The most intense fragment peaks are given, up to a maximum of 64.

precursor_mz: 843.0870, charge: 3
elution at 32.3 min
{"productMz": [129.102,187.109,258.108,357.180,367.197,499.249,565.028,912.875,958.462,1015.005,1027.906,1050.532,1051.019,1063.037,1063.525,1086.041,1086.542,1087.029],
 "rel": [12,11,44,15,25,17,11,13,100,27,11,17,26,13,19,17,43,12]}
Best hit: AADVAALPYDVYNREEAAAAVYGK
Match probability: 90%
Mods: none | Formula: C113H171N29O37 | Theoretical neutral mass: 2526.2391 Da | Matched intensity: 76% | Bond coverage: 7 of 23 | Source protein: DUF1015 domain-containing protein (CPZ25_016595, A0A4P9CDU8) | Protein's organism: Eubacterium maltosivorans | Precursor neutral mass: 2526.239 Da
Ion assignments: {"129.102": "y1-H2O", "187.109": "y2-NH3", "258.108": "b3", "357.180": "b4", "367.197": "y3", "499.249": "b6", "958.462": "y17(2+)", "1015.005": "y18(2+)", "1050.532": "y19(2+)", "1086.041": "y20(2+)", "1086.542": "b11"}

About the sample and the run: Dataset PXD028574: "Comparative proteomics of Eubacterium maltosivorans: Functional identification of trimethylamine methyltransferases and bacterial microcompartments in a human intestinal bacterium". Biological source: Eubacterium maltosivorans. Conditions of this sample: material: cells; medium: basal medium with 2.5 g/L peptone and 2.5 g/L yeast extract; time: late exponential phase. The digestion used trypsin. MS instrument: Orbitrap Exploris 480 | fragmentation: HCD.